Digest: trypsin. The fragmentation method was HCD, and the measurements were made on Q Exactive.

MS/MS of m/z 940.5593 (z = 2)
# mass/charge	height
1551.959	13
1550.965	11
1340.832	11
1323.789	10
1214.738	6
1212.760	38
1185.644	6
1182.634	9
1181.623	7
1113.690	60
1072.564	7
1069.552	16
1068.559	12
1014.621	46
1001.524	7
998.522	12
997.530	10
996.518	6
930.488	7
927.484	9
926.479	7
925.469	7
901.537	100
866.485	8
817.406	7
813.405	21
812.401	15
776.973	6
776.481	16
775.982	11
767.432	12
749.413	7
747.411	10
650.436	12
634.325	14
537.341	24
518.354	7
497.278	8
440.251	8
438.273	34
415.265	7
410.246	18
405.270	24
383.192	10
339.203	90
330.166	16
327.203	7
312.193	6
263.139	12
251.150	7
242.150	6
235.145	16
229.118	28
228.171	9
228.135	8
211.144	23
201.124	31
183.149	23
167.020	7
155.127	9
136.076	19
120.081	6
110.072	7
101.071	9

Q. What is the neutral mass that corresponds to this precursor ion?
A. Evaluating 2 × (m/z − 1.00728) gives 1879.104 Da.

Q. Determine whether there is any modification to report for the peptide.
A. Yes. Modification entry: a heavy SILAC label on K17.

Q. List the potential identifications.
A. DITPLQVVLPNTALHLK[+8.0142]
Estimated confidence: confident, 99%

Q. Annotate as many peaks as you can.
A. 101.071 immonium Q, 110.072 immonium H, 155.127 y1, 183.149 internal PL-CO, 201.124 a2, 211.144 internal PL, 228.135 internal QV, 229.118 b2, 242.150 internal LQ, 251.150 internal LH, 312.193 internal ITP, 327.203 internal QVV, 330.166 b3, 339.203 internal PLQ, 405.270 y3, 438.273 internal PLQV, 440.251 internal TPLQ, 518.354 y4, 537.341 internal PLQVV, 767.432 b7, 775.982 y14++, 776.481 y14++ isotope, 901.537 y8, 1014.621 y9, 1113.690 y10, 1212.760 y11, 1323.789 y12-NH3, 1550.965 y14, 1551.959 y14 isotope

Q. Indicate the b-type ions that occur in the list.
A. b2, b3 and b7.

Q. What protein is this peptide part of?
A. Major vault protein (MVP, Q14764), residues 108 to 124.